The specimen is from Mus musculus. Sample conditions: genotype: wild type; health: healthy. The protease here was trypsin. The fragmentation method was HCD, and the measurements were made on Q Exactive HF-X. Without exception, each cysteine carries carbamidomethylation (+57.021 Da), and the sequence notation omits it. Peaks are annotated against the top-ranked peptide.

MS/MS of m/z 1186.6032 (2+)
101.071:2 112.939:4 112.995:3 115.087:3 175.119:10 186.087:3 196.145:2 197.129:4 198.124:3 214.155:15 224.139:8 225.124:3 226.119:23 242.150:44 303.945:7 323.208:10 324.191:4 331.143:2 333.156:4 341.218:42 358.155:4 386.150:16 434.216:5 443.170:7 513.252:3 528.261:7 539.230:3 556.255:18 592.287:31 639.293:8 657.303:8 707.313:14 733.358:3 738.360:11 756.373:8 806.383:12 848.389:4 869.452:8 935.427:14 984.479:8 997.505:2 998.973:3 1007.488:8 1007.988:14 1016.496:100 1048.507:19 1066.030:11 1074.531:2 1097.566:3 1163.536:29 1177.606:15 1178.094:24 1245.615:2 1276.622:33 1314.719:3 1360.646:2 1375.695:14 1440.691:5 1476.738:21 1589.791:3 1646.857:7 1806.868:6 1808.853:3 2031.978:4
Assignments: 175.119 (y_1 +R), 434.216 (y_3 +CV), 592.287 (y_5 +GT), 707.313 (y_6 +D), 806.383 (y_7 +V), 935.427 (y_8 +E), 1048.507 (y_9 +L), 1163.536 (y_10 +D), 1276.622 (y_11 +I), 1375.695 (y_12 +V), 1476.738 (y_13 +T), 1646.857 (y_15 +GL), 1806.868 (y_16 +C), 2031.978 (y_18 +PQ), 1016.496 (y_18++), 1066.030 (y_19++ +V), 242.150 (b_2 +QL), 341.218 (b_3 +V), 997.505 (b_9), 1007.488 (y_18-H2O++), 1007.988 (y_18-NH3++), 224.139 (b_2-H2O), 225.124 (b_2-NH3), 323.208 (b_3-H2O), 324.191 (b_3-NH3), 101.071 (a_1), 214.155 (a_2), 1177.606 (parent-H2O++), 1178.094 (parent-NH3++), 197.129 (int(VP)), 198.124 (int(PQ-CO)), 226.119 (int(PQ)), 331.143 (int(CGL)), 386.150 (int(PQC)), 443.170 (int(PQCG)), 556.255 (int(PQCGL)), 657.303 (int(PQCGLT))
Proposed peptides:
1) QLVPQCGLTVIDLEVDGTCVR	high, 99%
PTMs: only the fixed ones | Monoisotopic mass: 2371.1876 Da | Intensity explained: 84% | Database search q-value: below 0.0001 | From protein: Pyridoxal-dependent decarboxylase domain-containing protein 1 (Pdxdc1, Q99K01) | Residues: 438-458 | Species: Mus musculus | Measured neutral mass: 2371.192 Da